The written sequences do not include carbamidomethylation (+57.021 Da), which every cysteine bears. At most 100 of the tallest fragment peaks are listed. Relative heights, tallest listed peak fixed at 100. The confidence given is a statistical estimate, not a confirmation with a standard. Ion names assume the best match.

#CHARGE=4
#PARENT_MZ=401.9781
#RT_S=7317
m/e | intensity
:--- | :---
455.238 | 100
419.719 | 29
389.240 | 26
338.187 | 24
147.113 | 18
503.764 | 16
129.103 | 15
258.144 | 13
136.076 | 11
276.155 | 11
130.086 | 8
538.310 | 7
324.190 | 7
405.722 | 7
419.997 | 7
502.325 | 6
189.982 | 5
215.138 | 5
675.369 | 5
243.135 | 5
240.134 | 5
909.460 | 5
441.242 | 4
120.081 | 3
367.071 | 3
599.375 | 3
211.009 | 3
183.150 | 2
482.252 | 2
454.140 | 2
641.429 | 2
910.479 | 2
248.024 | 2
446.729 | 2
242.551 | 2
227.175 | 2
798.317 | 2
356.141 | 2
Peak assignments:
147.113,y1 +K
276.155,y2 +E
389.240,y3 +L
502.325,y4 +I
599.375,y5 +P
538.310,b5
675.369,b6 +H
338.187,b6(2+)
419.719,b7(2+) +Y
455.238,b8(2+) +A
503.764,b9(2+) +P
129.103,y1-18
130.086,y1-17
258.144,y2-18
446.729,b8-17(2+)
215.138,LE-28 internal
227.175,IL internal
243.135,LE internal
136.076,immonium Y
What it could be:
* NRPGIHYAPPILEK | confident
Mods: none; Molecular formula: C74H117N21O19; Theoretical neutral mass: 1603.8835 Da; Error: -0.1 ppm; Matched intensity: 82%; Cleavages seen: 9 of 13; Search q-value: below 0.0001; Organism: Staphylococcus aureus; Observed mass: 1603.883 Da; Order not fixed by the main ion series: N1-I5

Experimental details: The analysed material came from Staphylococcus aureus. The study examines how the atypical small RNA RsaC of Staphylococcus aureus controls the oxidative stress response, manganese import and nutritional immunity. Label-free proteomics compared cytoplasmic proteins of tested strains grown for 6 h in BHI or in manganese-depleted (chelex-treated) BHI with or without added MnCl2. Conditions of this sample: material: cytoplasmic proteins; method: label-free nanoLC-MS/MS. Protease for the digest: trypsin.